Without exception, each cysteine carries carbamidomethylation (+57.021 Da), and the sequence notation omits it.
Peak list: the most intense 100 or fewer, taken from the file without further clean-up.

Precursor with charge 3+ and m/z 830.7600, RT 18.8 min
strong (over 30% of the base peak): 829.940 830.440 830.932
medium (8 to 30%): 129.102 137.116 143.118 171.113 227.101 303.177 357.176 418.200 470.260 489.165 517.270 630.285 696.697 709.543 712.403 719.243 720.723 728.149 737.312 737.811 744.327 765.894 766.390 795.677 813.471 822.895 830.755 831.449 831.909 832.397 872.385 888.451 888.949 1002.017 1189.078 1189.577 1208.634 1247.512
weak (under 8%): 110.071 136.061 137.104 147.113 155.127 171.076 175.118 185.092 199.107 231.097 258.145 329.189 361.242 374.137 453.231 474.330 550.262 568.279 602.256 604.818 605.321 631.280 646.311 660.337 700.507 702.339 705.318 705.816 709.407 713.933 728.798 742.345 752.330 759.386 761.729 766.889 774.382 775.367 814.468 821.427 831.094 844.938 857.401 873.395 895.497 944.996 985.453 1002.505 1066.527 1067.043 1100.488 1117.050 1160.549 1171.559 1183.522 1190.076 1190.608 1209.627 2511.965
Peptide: IGSTENISNTK[Label:13C(6)15N(2)]EPSEK[Label:13C(6)15N(2)]LESTSSK[Label:13C(6)15N(2)]
Certainty: 99%
Formula: C83[13C]18H172N22[15N]6O43
Monoisotopic mass: 2489.2559 Da
Explained intensity: 24%
Bond coverage: 15 of 22
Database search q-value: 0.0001
Protein: E3 ubiquitin-protein ligase RBBP6 (RBBP6, Q7Z6E9)
Residues: 1219-1241
Measured neutral mass: 2489.258 Da
What each peak is:
  1208.634 y11
  171.113 b2
  137.116 y1-H2O
  517.270 y5
  888.451 y16++
  357.176 int ENI
  888.949 y16++ M+1
  143.118 a2
  1002.017 y18++
  830.755 precursor+++
  1189.577 y22++ M+1
  1189.078 y22++
  1209.627 y11 M+1
  1066.527 y19++
  604.818 y11++
  944.996 y17++
  646.311 y6
  759.386 y7
  258.145 b3
  155.127 y1
  605.321 y11++ M+1
  831.094 precursor+++ M+1
  844.938 y15++
  895.497 y8
  660.337 y12-H2O++
  1190.608 y11-H2O
  329.189 y3
  1190.076 y22++ M+2
  1117.050 y20++

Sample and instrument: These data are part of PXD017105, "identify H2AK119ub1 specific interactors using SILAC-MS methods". Sampled organism(s): Homo sapiens. Recorded for this sample: strain: HEK293T; material: nuclear extract pull-down; extract: mononucleosome pull-down, in-gel digest; bait: H2AK119ub1 mononucleosome and unmodified H2A mononucleosome mixed. Enzymatic digestion was performed using trypsin. These are HCD spectra acquired on Q Exactive.